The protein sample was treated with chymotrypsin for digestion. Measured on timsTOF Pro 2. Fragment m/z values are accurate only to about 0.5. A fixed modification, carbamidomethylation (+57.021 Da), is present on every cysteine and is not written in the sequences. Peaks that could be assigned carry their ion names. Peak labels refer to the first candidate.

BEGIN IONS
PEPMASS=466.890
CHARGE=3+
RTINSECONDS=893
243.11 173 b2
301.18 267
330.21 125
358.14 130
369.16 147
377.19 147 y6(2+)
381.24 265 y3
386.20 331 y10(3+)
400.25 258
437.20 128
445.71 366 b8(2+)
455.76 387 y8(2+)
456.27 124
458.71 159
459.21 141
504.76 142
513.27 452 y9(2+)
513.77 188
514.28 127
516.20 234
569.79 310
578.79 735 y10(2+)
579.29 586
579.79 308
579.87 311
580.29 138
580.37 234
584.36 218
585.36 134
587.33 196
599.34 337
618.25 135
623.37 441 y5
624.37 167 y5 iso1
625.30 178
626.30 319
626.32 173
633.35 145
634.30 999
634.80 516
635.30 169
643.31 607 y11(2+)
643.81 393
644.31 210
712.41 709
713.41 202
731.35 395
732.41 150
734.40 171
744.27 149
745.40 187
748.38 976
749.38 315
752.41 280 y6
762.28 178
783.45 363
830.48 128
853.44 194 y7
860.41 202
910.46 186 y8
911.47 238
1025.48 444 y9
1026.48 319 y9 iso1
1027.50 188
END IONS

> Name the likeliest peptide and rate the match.
- IEMDGTENKSKF: 99%